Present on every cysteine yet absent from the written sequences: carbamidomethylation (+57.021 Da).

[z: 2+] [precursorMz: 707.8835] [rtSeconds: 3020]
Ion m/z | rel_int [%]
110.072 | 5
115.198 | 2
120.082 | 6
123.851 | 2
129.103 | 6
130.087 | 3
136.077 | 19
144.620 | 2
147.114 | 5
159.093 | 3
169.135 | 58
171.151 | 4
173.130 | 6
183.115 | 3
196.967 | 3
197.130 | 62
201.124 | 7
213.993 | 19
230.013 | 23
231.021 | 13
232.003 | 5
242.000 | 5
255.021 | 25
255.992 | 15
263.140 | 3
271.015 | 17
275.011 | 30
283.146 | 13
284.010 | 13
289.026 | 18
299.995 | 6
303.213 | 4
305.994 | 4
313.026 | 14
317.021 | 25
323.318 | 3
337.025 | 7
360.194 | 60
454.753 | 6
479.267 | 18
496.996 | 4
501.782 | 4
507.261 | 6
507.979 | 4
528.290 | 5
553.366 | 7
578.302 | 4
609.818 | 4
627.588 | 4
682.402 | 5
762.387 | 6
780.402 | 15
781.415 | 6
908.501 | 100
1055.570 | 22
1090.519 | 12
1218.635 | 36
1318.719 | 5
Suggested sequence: PVYFPEELHRK
ID confidence: near certain, 99%
Mods: none; Share of listed intensity explained: 55%; Protein's organism: Homo sapiens; Observed mass: 1413.752 Da; Order taken from the database: P1-V2, P5-E6, L8-H9
Ions assigned: 147.11 y1, 303.21 y2, 553.37 y4, 682.40 y5, 908.50 y7, 454.75 y7²⁺, 1055.57 y8, 528.29 y8²⁺, 1218.64 y9, 609.82 y9²⁺, 197.13 b2, 360.19 b3, 507.26 b4, 129.10 y1-H2O, 130.09 y1-NH3, 169.14 a2, 479.27 a4, 263.14 VY internal, 110.07 H immonium, 120.08 F immonium, 136.08 Y immonium

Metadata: This sample is of Homo sapiens origin. Ion dissociation was performed by HCD.